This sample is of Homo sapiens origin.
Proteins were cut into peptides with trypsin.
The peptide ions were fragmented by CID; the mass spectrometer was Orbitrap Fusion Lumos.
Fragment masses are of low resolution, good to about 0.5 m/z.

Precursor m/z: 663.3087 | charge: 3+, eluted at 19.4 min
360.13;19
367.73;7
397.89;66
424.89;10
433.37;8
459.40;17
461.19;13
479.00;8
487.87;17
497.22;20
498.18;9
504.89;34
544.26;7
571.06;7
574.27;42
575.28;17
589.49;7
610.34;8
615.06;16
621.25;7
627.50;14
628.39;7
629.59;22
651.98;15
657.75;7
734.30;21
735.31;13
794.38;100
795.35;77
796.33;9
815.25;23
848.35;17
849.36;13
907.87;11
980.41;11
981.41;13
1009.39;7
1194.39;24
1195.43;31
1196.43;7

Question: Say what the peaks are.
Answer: y3 +GQR = 360.13 | y4 +H = 497.22 | y5 +L = 610.34 | y7 +PS = 794.38 | y7++ = 397.89 | y9 +GE = 980.41 | y10++ +C[Carbamidomethyl] = 571.06 | b2 +[TMT6plex]-C[Carbamidomethyl]A = 461.19 | b3 +L = 574.27 | b4 +C[Carbamidomethyl] = 734.30 | b4++ = 367.73 | b5 +N = 848.35 | b5++ = 424.89 | b6++ +C[Carbamidomethyl] = 504.89 | b8 +GE = 1194.39 | b12++ = 815.25 | b14++ +GQ = 907.87 | y4 isotope = 498.18 | b3 isotope = 575.28 | b4 isotope = 735.31

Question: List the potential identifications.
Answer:
  [TMT6plex]-C[Carbamidomethyl]ALC[Carbamidomethyl]NC[Carbamidomethyl]GEPSLHGQR - secure